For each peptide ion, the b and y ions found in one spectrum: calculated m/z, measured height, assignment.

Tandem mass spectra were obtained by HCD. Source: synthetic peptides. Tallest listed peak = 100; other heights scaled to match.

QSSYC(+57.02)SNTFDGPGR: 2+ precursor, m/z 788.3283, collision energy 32
175.119 4.0 y1
216.098 18.0 b2
232.140 2.0 y2
303.130 9.0 b3
329.193 10.0 y3
386.215 100.0 y4
466.193 8.0 b4
501.242 18.0 y5
555.735 3.0 y10²⁺
648.310 19.0 y6
749.358 21.0 y7
863.401 22.0 y8
950.433 57.0 y9
1110.463 46.0 y10
1273.527 15.0 y11
1360.559 20.0 y12
1447.591 5.0 y13

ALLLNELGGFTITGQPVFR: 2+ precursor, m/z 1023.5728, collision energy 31
175.119 14.0 y1
185.128 36.0 b2
298.213 55.0 b3
322.187 11.0 y2
411.297 8.0 b4
421.256 2.0 y3
518.309 57.0 y4
525.340 4.0 b5
646.367 6.0 y5
654.382 20.0 b6
703.389 23.0 y6
767.466 2.0 b7
804.436 45.0 y7
824.488 1.0 b8
881.509 2.0 b9
917.520 19.0 y8
1018.568 37.0 y9
1028.578 1.0 b10
1165.636 18.0 y10
1222.658 34.0 y11
1279.679 100.0 y12
1392.763 40.0 y13
1521.806 13.0 y14
1635.849 22.0 y15
1748.933 5.0 y16

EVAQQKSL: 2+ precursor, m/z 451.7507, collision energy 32
132.102 76.9 y1
219.134 38.5 y2
229.118 38.5 b2
347.229 69.2 y3
475.287 46.1 y4
603.346 20.5 y5
674.383 100.0 y6

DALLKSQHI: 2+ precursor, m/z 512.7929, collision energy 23
187.071 22.2 b2
269.161 11.1 y2
300.155 55.6 b3
413.239 22.2 b4
419.761 44.4 y7²⁺
447.246 100.0 b8²⁺
455.279 33.3 y8²⁺
484.251 33.3 y4
612.346 55.6 y5
725.430 44.4 y6
756.425 22.2 b7

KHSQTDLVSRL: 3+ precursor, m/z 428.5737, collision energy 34
132.102 7.0 y1
177.100 2.0 b3²⁺
237.655 3.0 y4²⁺
241.130 2.0 b4²⁺
266.161 12.0 b2
288.203 3.0 y2
291.653 1.0 b5²⁺
349.167 30.0 b6²⁺
353.193 4.0 b3
375.235 87.0 y3
405.709 4.0 b7²⁺
474.303 100.0 y4
481.252 3.0 b4
582.299 3.0 b5
587.388 38.0 y5
697.326 16.0 b6
702.414 15.0 y6
803.462 3.0 y7
810.410 5.0 b7

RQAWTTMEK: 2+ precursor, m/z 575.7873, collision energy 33
147.113 79.0 y1
276.155 36.0 y2
285.167 6.0 b2
356.204 10.0 b3
407.196 22.0 y3
508.244 13.0 y4
542.283 24.0 b4
609.291 8.0 y5
643.331 27.0 b5
744.379 100.0 b6
795.371 5.0 y6
875.419 64.0 b7
1004.462 66.0 b8

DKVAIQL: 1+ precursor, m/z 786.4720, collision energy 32
244.129 41.0 b2
260.160 33.0 y2
343.198 45.0 b3
373.245 12.0 y3
414.235 100.0 b4
444.282 6.0 y4
527.319 100.0 b5
543.350 3.0 y5
655.377 25.0 b6

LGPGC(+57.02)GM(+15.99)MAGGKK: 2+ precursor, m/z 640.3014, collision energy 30
147.113 6.0 y1
171.113 2.0 b2
325.187 1.0 b4
389.251 3.0 y4
460.288 2.0 y5
478.212 3.0 y9²⁺
485.218 3.0 b5
506.722 3.0 y10²⁺
555.249 100.0 y11²⁺
583.759 45.0 y12²⁺
738.364 1.0 y7
795.385 10.0 y8
955.416 6.0 y9
1005.395 1.0 b11
1012.437 10.0 y10
1109.490 3.0 y11

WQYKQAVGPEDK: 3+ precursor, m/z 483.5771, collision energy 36
147.113 17.0 y1
244.621 8.0 y4²⁺
262.140 49.0 y2
273.132 3.0 y5²⁺
315.145 14.0 b2
391.182 8.0 y3
403.203 5.0 b6²⁺
478.208 5.0 b3
486.261 5.0 y9²⁺
488.235 37.0 y4
545.257 100.0 y5
606.303 6.0 b4
644.325 30.0 y6
715.362 27.0 y7
734.362 3.0 b5
805.399 6.0 b6
843.421 10.0 y8
971.516 5.0 y9

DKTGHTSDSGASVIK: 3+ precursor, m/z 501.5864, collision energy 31
147.113 79.0 y1
244.129 16.0 b2
260.197 58.0 y2
270.132 21.0 b5²⁺
320.656 19.0 b6²⁺
345.177 3.0 b3
359.265 4.0 y3
364.172 23.0 b7²⁺
402.198 5.0 b4
421.686 29.0 b8²⁺
446.297 17.0 y4
465.202 4.0 b9²⁺
482.751 5.0 y10²⁺
493.712 11.0 b10²⁺
517.334 14.0 y5
529.231 23.0 b11²⁺
539.257 32.0 b5
551.280 23.0 y11²⁺
572.747 47.0 b12²⁺
574.356 36.0 y6
579.791 22.0 y12²⁺
630.315 100.0 y13²⁺
661.388 40.0 y7
694.362 4.0 y14²⁺
776.415 38.0 y8
842.364 5.0 b8
863.447 43.0 y9
964.495 29.0 y10
1144.487 11.0 b12
1243.555 12.0 b13

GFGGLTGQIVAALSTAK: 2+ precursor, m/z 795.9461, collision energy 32
147.113 9.0 y1
205.097 22.0 b2
218.150 12.0 y2
262.119 18.0 b3
319.140 41.0 b4
319.198 17.0 y3
406.230 54.0 y4
432.224 21.0 b5
501.303 2.0 y10²⁺
519.314 37.0 y5
533.272 17.0 b6
590.351 40.0 y6
661.388 75.0 y7
665.390 2.0 y14²⁺
718.352 6.0 b8
760.456 92.0 y8
831.436 5.0 b9
873.540 62.0 y9
930.504 2.0 b10
1001.599 25.0 y10
1058.620 99.0 y11
1072.579 2.0 b12
1159.668 100.0 y12
1272.752 8.0 y13
1329.774 4.0 y14
1386.795 9.0 y15

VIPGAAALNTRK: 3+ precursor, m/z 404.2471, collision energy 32
147.113 4.0 y1
213.160 31.0 b2
259.656 3.0 y4²⁺
303.214 6.0 y2
316.198 6.0 y5²⁺
351.716 13.0 y6²⁺
387.235 25.0 y7²⁺
404.262 22.0 y3
422.754 14.0 y8²⁺
451.264 45.0 y9²⁺
499.791 83.0 y10²⁺
518.305 72.0 y4
631.389 58.0 y5
702.426 73.0 y6
773.463 67.0 y7
844.500 37.0 y8
901.521 100.0 y9